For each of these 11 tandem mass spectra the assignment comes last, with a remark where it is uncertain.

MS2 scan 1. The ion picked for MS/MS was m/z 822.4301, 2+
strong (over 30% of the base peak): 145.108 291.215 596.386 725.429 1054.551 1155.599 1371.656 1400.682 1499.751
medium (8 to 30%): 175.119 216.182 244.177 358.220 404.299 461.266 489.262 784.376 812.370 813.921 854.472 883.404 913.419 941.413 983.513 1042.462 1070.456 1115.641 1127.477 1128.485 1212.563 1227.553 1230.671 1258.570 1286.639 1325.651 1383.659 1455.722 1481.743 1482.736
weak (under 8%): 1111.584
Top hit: (+144.10)-VNMTAEEEGLLK(+144.10), carrying a sodium ion in place of a proton (+21.982 Da) at an undetermined site (90%)
Neutral mass: 1642.846 Da
Marked peaks:
* 145.11 = tag ion
* 216.18 = a1
* 244.18 = b1
* 291.22 = y1
* 358.22 = b2
* 404.30 = y2
* 461.27 = a3
* 489.26 = b3
* 784.38 = a6
* 812.37 = b6
* 813.92 = prec-NH3²⁺
* 913.42 = a7
* 941.41 = b7
* 983.51 = y7
* 1042.46 = a8
* 1054.55 = y8
* 1070.46 = b8
* 1127.48 = b9
* 1155.60 = y9
* 1286.64 = y10
* 1383.66 = y11-NH3
* 1400.68 = y11

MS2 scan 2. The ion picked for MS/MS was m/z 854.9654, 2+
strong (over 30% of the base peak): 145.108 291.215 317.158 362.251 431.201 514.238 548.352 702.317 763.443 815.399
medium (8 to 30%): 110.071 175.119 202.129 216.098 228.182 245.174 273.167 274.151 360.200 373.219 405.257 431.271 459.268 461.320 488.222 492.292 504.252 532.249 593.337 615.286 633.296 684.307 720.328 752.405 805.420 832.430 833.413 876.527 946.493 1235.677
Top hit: (+144.10)-GN(+0.98)NTTSLLSQSVAK(+144.10) (95%)
Neutral mass: 1707.916 Da
Marked peaks:
* 145.11 = tag ion
* 202.13 = b1
* 216.10 = int. NT
* 291.22 = y1
* 317.16 = b2
* 362.25 = y2
* 431.20 = b3
* 461.32 = y3
* 504.25 = a4
* 514.24 = b4-H2O
* 532.25 = b4
* 548.35 = y4
* 615.29 = b5-H2O
* 633.30 = b5
* 702.32 = b6-H2O
* 720.33 = b6
* 763.44 = y6
* 805.42 = a7
* 815.40 = b7-H2O
* 833.41 = b7
* 876.53 = y7
* 946.49 = b8

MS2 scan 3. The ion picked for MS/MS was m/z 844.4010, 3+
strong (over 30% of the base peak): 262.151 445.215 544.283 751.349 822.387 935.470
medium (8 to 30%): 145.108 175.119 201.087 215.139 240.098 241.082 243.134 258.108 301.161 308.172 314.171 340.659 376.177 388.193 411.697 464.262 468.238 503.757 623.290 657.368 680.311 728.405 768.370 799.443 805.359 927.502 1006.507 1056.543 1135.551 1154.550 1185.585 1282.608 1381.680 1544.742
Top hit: (+144.10)-YSNNGAALAELEEQAALVGSGS(+79.97)R (70%) / (+144.10)-YSNNGAALAELEEQAALVGS(+79.97)GSR (15%)
Too few site-determining ions to place the modification firmly.
Neutral mass: 2530.181 Da
Marked peaks (first sequence):
* 145.11 = tag ion
* 175.12 = y1
* 201.09 = int. AE
* 215.14 = int. EL-CO
* 240.10 = int. EQ-H2O
* 243.13 = int. EL
* 258.11 = int. EQ
* 301.16 = y3-H3PO4
* 308.17 = b1
* 314.17 = int. LAE
* 388.19 = y4-H3PO4
* 445.22 = y5-H3PO4
* 544.28 = y6-H3PO4
* 623.29 = b4
* 657.37 = y7-H3PO4
* 680.31 = b5
* 728.41 = y8-H3PO4
* 751.35 = b6
* 799.44 = y9-H3PO4
* 805.36 = b7-NH3
* 822.39 = b7
* 927.50 = y10-H3PO4
* 935.47 = b8
* 1006.51 = b9
* 1056.54 = y11-H3PO4
* 1135.55 = b10
* 1185.59 = y12-H3PO4

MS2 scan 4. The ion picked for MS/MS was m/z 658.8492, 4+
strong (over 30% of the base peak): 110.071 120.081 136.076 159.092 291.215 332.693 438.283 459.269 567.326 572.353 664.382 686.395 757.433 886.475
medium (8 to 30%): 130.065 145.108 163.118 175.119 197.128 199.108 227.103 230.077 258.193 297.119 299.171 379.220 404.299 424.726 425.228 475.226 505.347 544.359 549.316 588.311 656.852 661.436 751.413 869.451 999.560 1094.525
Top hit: (+144.10)-ISNINAEIQQGLLGGN(+0.98)NSPEFK(+144.10) (50%) / (+144.10)-ISNINAEIQQGLLGGNN(+0.98)SPEFK(+144.10) (45%)
Too few site-determining ions to place the modification firmly.
Neutral mass: 2631.368 Da
Marked peaks (first sequence):
* 120.08 = Imm-F
* 145.11 = tag ion
* 199.11 = int. PE-CO
* 227.10 = int. PE
* 230.08 = int. N(+0.98)N
* 258.19 = b1
* 291.22 = y1
* 299.17 = int. INA
* 332.69 = y4²⁺
* 438.28 = y2
* 459.27 = b3
* 544.36 = a4
* 549.32 = y3-H2O
* 567.33 = y3
* 572.35 = b4
* 664.38 = y4
* 686.40 = b5
* 751.41 = y5
* 757.43 = b6
* 869.45 = b7-NH3
* 886.48 = b7
* 999.56 = b8
* 1094.53 = y9

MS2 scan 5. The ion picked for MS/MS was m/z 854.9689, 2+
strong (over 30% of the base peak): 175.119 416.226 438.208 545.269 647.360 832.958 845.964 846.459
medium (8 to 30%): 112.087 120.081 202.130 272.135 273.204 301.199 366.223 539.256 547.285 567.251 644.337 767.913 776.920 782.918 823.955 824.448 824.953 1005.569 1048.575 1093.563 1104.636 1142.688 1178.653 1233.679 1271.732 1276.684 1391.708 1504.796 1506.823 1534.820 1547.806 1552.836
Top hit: (+144.10)-GVDEVTIVNILTNR + a sodium ion in place of a proton (+21.982 Da) (site open) (40%)
Neutral mass: 1707.923 Da
Marked peaks:
* 112.09 = Imm-R-NH3
* 175.12 = y1
* 202.13 = b1
* 272.14 = y2-NH3
* 273.20 = a2
* 301.20 = b2
* 438.21 = b3
* 539.26 = a4
* 567.25 = b4
* 845.96 = prec-H2O²⁺
* 846.46 = prec-NH3²⁺
* 1093.56 = b9
* 1142.69 = y10
* 1271.73 = y11
* 1391.71 = y12-NH3
* 1506.82 = a13
* 1534.82 = b13

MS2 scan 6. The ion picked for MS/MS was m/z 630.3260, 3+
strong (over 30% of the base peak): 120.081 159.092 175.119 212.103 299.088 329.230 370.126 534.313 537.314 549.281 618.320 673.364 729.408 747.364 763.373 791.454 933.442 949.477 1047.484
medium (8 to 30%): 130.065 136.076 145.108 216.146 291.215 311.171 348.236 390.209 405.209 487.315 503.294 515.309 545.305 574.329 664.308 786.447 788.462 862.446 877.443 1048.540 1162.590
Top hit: (+144.10)-AIWN(+0.98)VINWENVTER (98%)
Neutral mass: 1887.956 Da
Marked peaks:
* 145.11 = tag ion
* 159.09 = Imm-W
* 175.12 = y1
* 216.15 = b1
* 329.23 = b2
* 405.21 = y3
* 487.32 = a3
* 515.31 = b3
* 618.32 = y5
* 729.41 = b5
* 747.36 = y6
* 933.44 = y7
* 1047.48 = y8

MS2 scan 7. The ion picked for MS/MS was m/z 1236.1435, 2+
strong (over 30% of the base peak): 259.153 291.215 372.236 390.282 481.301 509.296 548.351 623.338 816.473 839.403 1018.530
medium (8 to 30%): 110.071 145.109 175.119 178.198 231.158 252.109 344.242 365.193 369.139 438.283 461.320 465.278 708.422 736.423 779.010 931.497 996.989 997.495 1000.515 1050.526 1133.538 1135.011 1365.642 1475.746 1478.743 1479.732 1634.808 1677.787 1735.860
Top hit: (+144.10)-NLHNITGVLMTDSDFVSAVK(+144.10) and a sodium ion in place of a proton (+21.982 Da), position not fixed by the fragments (90%)
Neutral mass: 2470.272 Da
Marked peaks:
* 110.07 = Imm-H
* 145.11 = tag ion
* 231.16 = a1
* 252.11 = int. HN
* 259.15 = b1
* 291.22 = y1
* 344.24 = a2
* 365.19 = int. LHN
* 372.24 = b2
* 390.28 = y2
* 461.32 = y3
* 481.30 = a3
* 509.30 = b3
* 548.35 = y4
* 623.34 = b4
* 708.42 = a5
* 736.42 = b5
* 839.40 = b14²⁺
* 931.50 = y7
* 996.99 = b17-H2O²⁺
* 997.50 = b17-H2O²⁺+i
* 1000.52 = y8-H2O
* 1018.53 = y8
* 1050.53 = y18²⁺
* 1365.64 = y11
* 1478.74 = y12
* 1634.81 = y14
* 1677.79 = b14
* 1735.86 = y15

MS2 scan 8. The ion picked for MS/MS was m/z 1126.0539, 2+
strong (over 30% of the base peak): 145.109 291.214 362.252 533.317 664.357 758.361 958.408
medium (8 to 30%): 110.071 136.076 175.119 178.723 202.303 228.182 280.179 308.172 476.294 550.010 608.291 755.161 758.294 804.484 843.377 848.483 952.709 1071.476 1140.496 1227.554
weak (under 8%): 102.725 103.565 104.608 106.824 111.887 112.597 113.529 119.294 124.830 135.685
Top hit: (+144.10)-YFD(-18.01)SFGDLSSASAIMGNAK(+144.10) (45%) / (+144.10)-YFDS(-18.01)FGDLSSASAIMGNAK(+144.10) (40%)
Too few site-determining ions to place the modification firmly.
Neutral mass: 2250.093 Da
Marked peaks (first sequence):
* 136.08 = Imm-Y
* 145.11 = tag ion
* 280.18 = a1
* 291.21 = y1
* 308.17 = b1
* 362.25 = y2
* 476.29 = y3
* 533.32 = y4
* 664.36 = y5
* 843.38 = b6
* 848.48 = y7
* 958.41 = b7
* 1071.48 = b8
* 1140.50 = b9-H2O
* 1227.55 = b10-H2O

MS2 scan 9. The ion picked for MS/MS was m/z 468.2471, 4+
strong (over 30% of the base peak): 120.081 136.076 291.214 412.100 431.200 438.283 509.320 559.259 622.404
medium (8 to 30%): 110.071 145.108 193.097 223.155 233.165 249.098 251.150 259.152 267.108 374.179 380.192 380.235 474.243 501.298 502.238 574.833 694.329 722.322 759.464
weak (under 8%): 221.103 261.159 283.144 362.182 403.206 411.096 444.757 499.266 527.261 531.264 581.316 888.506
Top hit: (+144.10)-NN(+0.98)GAGYFLEHLAFK(+144.10) (98%)
Neutral mass: 1868.959 Da
Marked peaks:
* 110.07 = Imm-H
* 120.08 = Imm-F
* 136.08 = Imm-Y
* 145.11 = tag ion
* 223.16 = int. HL-CO
* 233.17 = int. FL-CO
* 249.10 = int. EH-H2O
* 251.15 = int. HL
* 259.15 = b1
* 261.16 = int. FL
* 267.11 = int. EH
* 291.21 = y1
* 362.18 = int. LEH-H2O
* 374.18 = b2
* 380.19 = int. LEH
* 380.24 = y5²⁺
* 403.21 = a3
* 431.20 = b3
* 438.28 = y2
* 444.76 = y6²⁺
* 474.24 = a4
* 501.30 = y7²⁺
* 502.24 = b4
* 509.32 = y3
* 527.26 = int. FLEH
* 531.26 = a5
* 559.26 = b5
* 574.83 = y8²⁺
* 622.40 = y4
* 694.33 = a6
* 722.32 = b6
* 759.46 = y5
* 888.51 = y6

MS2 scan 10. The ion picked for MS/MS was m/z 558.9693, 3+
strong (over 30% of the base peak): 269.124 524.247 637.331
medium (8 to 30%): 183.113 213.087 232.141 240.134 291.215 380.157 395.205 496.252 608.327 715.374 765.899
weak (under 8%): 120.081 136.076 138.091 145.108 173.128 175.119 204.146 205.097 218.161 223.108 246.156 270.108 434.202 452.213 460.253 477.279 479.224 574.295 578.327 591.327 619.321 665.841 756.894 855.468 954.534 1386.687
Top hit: unassigned
Neutral mass: 1673.886 Da

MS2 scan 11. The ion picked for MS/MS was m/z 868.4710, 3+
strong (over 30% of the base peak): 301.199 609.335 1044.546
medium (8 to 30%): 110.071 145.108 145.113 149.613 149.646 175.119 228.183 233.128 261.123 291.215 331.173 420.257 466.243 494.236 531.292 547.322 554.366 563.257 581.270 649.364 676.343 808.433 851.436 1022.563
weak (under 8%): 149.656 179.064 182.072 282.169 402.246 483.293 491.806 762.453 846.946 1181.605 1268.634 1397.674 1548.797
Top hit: no confident match
Neutral mass: 2602.391 Da

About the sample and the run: Organism: Mus musculus. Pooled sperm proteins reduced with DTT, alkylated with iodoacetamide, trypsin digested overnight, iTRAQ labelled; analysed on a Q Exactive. Conditions of this sample: material: sperm; itraq mix: Cmtm4 knockout and wild type. The protease here was trypsin. Mass spectrometer: Q Exactive.